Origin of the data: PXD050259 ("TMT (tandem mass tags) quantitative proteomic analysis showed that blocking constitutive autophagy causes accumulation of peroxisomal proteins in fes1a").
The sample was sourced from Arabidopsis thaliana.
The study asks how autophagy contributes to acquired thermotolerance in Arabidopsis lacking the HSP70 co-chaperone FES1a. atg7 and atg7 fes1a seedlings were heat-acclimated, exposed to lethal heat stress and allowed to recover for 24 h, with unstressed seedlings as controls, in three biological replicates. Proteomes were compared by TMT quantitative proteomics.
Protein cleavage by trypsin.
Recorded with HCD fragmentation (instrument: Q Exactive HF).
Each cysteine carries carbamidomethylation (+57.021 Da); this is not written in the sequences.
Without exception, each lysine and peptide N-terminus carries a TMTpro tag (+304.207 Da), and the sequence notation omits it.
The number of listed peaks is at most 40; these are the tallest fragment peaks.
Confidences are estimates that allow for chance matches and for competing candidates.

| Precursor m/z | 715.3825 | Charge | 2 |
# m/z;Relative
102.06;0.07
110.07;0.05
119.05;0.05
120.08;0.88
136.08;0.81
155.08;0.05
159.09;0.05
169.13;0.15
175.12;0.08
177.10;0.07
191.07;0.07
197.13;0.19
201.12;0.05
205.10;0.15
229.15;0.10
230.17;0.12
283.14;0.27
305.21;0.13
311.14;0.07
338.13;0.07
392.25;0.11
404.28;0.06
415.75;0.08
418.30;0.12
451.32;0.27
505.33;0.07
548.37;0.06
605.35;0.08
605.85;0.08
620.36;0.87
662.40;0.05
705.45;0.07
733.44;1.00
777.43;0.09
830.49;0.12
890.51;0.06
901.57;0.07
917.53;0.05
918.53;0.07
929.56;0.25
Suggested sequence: SLDLPVYFGD, probability 99%
Modifications: only the fixed ones
Molecular formula: C61[13C]7H101N11[15N]2O20
Calculated monoisotopic mass: 1428.7461 Da
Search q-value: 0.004
Neutral mass: 1428.750 Da
Peptide ends: one end was not made by the enzyme
Interpreted peaks:
- 120.08: immonium F
- 136.08: immonium Y
- 169.13: int. PV-CO
- 177.10: int. FG-CO
- 191.07: y2
- 197.13: int. PV
- 205.10: int. FG
- 283.14: int. YF-CO
- 305.21: cleaved tag
- 311.14: int. YF
- 338.13: y3
- 392.25: b1
- 505.33: b2
- 620.36: b3
- 705.45: a4
- 733.44: b4
- 830.49: b5
- 901.57: a6
- 929.56: b6